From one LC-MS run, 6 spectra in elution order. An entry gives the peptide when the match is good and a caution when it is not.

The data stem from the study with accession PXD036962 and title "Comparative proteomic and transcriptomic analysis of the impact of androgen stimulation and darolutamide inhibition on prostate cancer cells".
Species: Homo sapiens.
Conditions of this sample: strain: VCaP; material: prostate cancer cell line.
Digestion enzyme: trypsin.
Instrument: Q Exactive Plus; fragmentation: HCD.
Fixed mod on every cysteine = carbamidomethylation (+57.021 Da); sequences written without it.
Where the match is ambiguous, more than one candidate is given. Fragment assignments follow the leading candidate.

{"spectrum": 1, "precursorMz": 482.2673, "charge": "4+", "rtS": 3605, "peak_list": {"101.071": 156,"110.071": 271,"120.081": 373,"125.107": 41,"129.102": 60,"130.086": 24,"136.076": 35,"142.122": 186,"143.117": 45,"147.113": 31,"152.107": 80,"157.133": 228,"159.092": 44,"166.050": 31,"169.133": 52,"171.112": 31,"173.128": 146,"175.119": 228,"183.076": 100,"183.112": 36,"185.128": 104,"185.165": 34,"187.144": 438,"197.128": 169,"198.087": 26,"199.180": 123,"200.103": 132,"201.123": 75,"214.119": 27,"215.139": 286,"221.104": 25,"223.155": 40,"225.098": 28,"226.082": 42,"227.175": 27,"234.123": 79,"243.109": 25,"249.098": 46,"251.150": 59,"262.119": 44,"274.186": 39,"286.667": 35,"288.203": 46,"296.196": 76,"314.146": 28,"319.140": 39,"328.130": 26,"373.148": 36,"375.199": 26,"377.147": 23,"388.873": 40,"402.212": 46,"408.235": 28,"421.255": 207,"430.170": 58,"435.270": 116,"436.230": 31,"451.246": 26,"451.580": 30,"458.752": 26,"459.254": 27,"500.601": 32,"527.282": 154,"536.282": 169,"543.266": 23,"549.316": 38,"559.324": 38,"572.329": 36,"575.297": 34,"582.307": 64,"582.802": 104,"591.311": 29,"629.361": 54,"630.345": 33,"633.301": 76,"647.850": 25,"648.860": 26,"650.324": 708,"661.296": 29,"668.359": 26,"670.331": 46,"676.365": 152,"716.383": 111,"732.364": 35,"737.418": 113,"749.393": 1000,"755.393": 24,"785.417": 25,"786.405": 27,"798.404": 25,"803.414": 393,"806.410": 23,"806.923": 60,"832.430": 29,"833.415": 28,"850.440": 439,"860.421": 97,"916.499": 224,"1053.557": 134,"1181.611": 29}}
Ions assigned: -
Possible sequences: no reliable match

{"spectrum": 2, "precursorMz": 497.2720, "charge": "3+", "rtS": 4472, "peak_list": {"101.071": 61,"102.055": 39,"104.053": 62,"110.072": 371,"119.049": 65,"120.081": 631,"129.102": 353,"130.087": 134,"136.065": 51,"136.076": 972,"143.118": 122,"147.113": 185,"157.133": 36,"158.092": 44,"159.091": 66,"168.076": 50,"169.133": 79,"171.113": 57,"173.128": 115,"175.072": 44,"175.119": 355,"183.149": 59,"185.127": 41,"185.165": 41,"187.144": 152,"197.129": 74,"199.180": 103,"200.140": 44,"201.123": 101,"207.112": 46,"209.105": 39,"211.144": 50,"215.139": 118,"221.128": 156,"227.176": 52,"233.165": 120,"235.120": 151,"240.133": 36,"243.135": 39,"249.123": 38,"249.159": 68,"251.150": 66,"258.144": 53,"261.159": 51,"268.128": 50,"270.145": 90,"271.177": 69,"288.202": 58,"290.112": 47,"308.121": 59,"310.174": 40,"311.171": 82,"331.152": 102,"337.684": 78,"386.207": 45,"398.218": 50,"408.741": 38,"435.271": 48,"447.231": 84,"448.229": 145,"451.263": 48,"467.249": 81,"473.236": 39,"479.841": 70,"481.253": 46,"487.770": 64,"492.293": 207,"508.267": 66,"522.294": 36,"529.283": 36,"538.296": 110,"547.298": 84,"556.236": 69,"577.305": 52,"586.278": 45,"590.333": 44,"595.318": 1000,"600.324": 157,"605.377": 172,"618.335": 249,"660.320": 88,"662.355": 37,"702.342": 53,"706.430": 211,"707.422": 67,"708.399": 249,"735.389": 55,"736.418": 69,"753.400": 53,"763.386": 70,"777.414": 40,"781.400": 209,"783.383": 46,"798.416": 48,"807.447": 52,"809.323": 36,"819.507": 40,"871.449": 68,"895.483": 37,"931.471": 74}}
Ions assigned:
175.119,y_1 +R
288.202,y_2 +L
451.263,y_3 +Y
538.296,y_4 +S
595.318,y_5 +G
708.399,y_6 +I
235.120,b_2 +HP
448.229,b_4 +NV
547.298,b_5 +V
618.335,b_6 +A
781.400,b_7 +Y
158.092,y_1-NH3
271.177,y_2-NH3
577.305,y_5-H2O
331.152,b_3-H2O
529.283,b_5-H2O
600.324,b_6-H2O
763.386,b_7-H2O
467.249,b_9-H2O(2+)
753.400,a_7
143.118,int VA-CO
171.113,int VA
240.133,int IGS-H2O
258.144,int IGS
290.112,int GSY-H2O
308.121,int GSY
311.171,int PNV
110.072,imm. H
136.076,imm. Y
Possible sequences: {"HPNVVAYIGSYLR as its M+1 isotope": "secure"}
Backbone bonds with an ion: 10 of 12

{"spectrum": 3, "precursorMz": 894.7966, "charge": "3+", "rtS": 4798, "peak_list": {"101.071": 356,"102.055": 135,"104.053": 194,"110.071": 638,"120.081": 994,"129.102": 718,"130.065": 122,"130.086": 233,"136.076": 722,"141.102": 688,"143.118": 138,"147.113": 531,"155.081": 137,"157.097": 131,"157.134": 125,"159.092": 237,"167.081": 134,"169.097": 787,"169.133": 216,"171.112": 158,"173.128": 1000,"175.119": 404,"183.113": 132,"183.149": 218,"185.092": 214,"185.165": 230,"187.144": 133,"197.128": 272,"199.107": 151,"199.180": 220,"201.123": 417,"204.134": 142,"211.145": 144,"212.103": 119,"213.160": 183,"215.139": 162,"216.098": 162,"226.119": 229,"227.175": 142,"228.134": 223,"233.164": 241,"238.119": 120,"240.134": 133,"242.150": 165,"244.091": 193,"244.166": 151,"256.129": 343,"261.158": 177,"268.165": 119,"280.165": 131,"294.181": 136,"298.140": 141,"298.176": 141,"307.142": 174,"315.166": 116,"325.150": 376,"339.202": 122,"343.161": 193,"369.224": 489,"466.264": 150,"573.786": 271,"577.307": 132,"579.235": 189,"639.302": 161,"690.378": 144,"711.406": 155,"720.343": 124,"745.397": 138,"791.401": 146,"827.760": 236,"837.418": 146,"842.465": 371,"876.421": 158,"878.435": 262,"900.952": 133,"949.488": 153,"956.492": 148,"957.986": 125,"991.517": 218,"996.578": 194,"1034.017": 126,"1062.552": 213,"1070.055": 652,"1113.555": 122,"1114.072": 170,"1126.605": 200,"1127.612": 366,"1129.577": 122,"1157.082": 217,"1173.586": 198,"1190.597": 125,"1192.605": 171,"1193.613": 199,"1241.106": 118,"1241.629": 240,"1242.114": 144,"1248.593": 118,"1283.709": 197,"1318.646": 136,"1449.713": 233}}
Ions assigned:
147.113,y_1 +K
466.264,y_4 +AFT
791.401,y_7 +SHT
878.435,y_8 +S
991.517,y_9 +L
1062.552,y_10 +A
1190.597,y_11 +Q
1449.713,y_13 +MQ
900.952,y_16(2+) +THI
1070.055,y_20(2+)
1113.555,y_21(2+) +S
1157.082,y_22(2+) +S
1192.605,y_23(2+) +A
201.123,b_2 +SI
298.176,b_3 +P
129.102,y_1-H2O
130.086,y_1-NH3
1173.586,y_11-NH3
183.113,b_2-H2O
280.165,b_3-H2O
837.418,b_17-NH3(2+)
173.128,a_2
226.119,int PGA
238.119,int PAS-H2O
242.150,int GAI
256.129,int PAS
339.202,int PGAI
343.161,int PASS
577.307,int PGAITH
101.071,imm. Q
104.053,imm. M
110.071,imm. H
120.081,imm. F
Possible sequences: {"SIPASSPGAITHIMQQALSSHTAFTK as its M+1 isotope": "secure"}
Backbone bonds with an ion: 14 of 25

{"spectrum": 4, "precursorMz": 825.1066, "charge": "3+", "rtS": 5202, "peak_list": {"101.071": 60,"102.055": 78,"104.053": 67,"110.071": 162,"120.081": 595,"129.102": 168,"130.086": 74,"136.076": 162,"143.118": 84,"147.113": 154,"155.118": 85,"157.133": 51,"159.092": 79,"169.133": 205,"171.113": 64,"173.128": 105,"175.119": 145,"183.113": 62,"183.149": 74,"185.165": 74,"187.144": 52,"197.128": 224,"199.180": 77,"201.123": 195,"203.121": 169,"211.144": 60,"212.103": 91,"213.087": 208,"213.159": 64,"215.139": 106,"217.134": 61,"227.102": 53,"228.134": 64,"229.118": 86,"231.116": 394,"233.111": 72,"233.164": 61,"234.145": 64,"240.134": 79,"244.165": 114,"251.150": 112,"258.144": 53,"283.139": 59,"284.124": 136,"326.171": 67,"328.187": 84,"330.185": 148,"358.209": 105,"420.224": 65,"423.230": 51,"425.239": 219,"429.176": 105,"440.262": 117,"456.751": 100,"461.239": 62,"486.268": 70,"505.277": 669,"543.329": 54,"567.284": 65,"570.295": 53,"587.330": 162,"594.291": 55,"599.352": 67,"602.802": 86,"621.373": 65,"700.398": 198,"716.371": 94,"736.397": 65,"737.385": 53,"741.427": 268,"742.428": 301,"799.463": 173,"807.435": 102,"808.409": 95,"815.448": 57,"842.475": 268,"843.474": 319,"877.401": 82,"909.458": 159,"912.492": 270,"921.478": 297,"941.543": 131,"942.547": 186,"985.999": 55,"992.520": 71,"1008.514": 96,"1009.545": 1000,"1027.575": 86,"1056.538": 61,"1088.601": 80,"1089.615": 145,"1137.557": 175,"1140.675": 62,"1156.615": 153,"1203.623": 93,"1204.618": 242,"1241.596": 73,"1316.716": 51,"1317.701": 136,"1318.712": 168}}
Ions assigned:
175.119,y_1 +R
440.262,y_4 +PAP
587.330,y_5 +F
716.371,y_6 +E
815.448,y_7 +V
912.492,y_8 +P
456.751,y_8(2+)
1009.545,y_9 +P
505.277,y_9(2+)
1156.615,y_10 +F
251.150,b_2 +LH
621.373,b_6
736.397,b_7 +D
807.435,b_8 +A
921.478,b_9 +N
461.239,b_9(2+)
567.284,b_11(2+) +PN[Deamidated]
602.802,b_12(2+) +A
992.520,y_9-NH3
217.134,b_4-H2O(2+)
594.291,b_12-NH3(2+)
1008.514,b_19-H2O(2+)
240.134,int LSG-H2O
258.144,int LSG
283.139,int ANP
284.124,int PN[Deamidated]A
326.171,int PVE
570.295,int PPVEF
102.055,imm. E
110.071,imm. H
120.081,imm. F
Possible sequences: {"LHLSGIDANPN[Deamidated]ALFPPVEFPAPR": "favoured", "LHLSGIDANPNALFPPVEFPAPR as its M+1 isotope": "outside chance"}
The extra dalton could be deamidation or an isotope peak.

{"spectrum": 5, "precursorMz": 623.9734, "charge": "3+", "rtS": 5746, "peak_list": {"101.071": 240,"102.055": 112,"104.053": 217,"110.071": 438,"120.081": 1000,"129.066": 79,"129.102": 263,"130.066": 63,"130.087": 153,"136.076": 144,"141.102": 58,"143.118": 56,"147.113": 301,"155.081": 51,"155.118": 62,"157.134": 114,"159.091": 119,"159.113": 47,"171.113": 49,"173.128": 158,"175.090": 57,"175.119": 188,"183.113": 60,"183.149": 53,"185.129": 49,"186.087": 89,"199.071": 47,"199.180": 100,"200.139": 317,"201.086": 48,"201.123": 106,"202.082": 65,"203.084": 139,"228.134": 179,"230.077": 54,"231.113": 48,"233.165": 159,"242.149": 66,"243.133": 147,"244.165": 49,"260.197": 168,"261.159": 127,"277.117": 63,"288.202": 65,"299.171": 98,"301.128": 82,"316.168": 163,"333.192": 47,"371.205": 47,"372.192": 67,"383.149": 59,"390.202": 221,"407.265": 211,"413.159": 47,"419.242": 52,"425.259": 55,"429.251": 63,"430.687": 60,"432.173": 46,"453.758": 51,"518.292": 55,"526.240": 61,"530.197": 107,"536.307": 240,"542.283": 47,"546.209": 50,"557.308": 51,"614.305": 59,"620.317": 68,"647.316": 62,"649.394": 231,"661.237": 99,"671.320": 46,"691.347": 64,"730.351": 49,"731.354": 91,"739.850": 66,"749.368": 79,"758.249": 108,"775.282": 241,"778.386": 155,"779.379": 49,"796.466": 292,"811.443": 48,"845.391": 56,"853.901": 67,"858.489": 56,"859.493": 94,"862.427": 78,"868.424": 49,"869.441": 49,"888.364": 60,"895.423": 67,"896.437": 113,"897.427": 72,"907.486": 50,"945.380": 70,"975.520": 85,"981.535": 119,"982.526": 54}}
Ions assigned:
147.113,y_1 +K
260.197,y_2 +L
407.265,y_3 +F
536.307,y_4 +E
649.394,y_5 +L
796.466,y_6 +F
981.535,y_8 +GQ
230.077,b_2 +ND
530.197,b_4 +YH
661.237,b_5 +M
775.282,b_6 +N
888.364,b_7 +L
945.380,b_8 +G
129.102,y_1-H2O
130.087,y_1-NH3
518.292,y_4-H2O
907.486,y_7-NH3
453.758,y_7-H2O(2+)
758.249,b_6-NH3
202.082,a_2
143.118,int LG-CO
171.113,int LG
186.087,int GQ
200.139,int NL-CO
228.134,int NL
233.165,int FL-CO
243.133,int LE
261.159,int FL
277.117,int EF
299.171,int LGQ
301.128,int YH
372.192,int FLE-H2O
383.149,int HMN
390.202,int FLE
546.209,int YHMN
101.071,imm. Q
102.055,imm. E
104.053,imm. M
110.071,imm. H
120.081,imm. F
136.076,imm. Y
Possible sequences: {"NDYHMNLGQFLEFLK as its M+1 isotope": "secure"}
Backbone bonds with an ion: 12 of 14

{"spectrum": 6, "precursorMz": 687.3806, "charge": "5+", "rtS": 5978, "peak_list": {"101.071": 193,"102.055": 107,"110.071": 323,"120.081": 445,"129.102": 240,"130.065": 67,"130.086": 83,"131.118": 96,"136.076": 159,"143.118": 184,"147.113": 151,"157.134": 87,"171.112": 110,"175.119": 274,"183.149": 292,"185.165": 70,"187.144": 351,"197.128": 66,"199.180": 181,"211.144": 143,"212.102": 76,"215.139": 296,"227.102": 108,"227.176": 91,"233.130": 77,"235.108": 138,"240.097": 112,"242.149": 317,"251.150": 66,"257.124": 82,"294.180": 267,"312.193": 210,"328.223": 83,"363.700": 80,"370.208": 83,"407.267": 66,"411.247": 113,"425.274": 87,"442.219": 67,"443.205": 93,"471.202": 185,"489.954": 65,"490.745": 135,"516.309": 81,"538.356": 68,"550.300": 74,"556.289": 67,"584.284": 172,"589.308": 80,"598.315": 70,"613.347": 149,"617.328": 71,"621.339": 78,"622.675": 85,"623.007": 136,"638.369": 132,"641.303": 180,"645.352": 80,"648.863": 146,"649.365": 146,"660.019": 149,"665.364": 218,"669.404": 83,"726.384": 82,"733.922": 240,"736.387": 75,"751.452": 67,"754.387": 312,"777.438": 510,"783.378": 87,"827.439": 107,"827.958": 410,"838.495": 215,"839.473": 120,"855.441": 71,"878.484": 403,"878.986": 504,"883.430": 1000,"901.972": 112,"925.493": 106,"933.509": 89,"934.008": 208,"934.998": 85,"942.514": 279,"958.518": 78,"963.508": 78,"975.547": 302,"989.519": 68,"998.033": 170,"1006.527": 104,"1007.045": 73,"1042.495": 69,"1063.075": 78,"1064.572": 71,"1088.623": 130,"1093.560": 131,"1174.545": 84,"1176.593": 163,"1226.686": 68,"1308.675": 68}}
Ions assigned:
175.119,y_1 +R
411.247,y_3 +VH
638.369,y_5 +NI
751.452,y_6 +L
838.495,y_7 +S
975.547,y_8 +H
1088.623,y_9 +L
613.347,y_10(2+) +H
648.863,y_11(2+) +A
733.922,y_13(2+) +GL
777.438,y_14(2+) +S
827.958,y_15(2+) +T
878.484,y_16(2+) +T
942.514,y_17(2+) +Q
1006.527,y_18(2+) +Q
1063.075,y_19(2+) +L
1226.686,y_22(2+) +ITL
471.202,b_4
584.284,b_5 +L
641.303,b_6 +G
754.387,b_7 +L
883.430,b_8 +E
442.219,b_8(2+)
490.745,b_9(2+) +P
1093.560,b_10 +I
621.339,y_5-NH3
958.518,y_8-NH3
933.509,y_17-H2O(2+)
934.008,y_17-NH3(2+)
998.033,y_18-NH3(2+)
227.102,b_4-H2O(2+)
736.387,b_7-H2O
1176.593,b_11-H2O
645.352,b_12-H2O(2+)
235.108,a_2
443.205,a_4
556.289,a_5
143.118,int LG-CO
171.112,int LG
183.149,int PI-CO
187.144,int IT-CO
197.128,int IT-H2O
199.180,int LL-CO
211.144,int PI
215.139,int IT
227.176,int LL
242.149,int LQ
251.150,int HL
257.124,int QQ
294.180,int PIT-H2O
312.193,int PIT
328.223,int ITL
370.208,int LQQ
425.274,int PITL
538.356,int PITLL
101.071,imm. Q
102.055,imm. E
110.071,imm. H
120.081,imm. F
649.365,y_11(2+) 13C
878.986,y_16(2+) 13C
Possible sequences: {"DFAHLGLEPITLLQQTTSGLAHLHSLNIVHR as its M+1 isotope": "secure"}
Backbone bonds with an ion: 23 of 30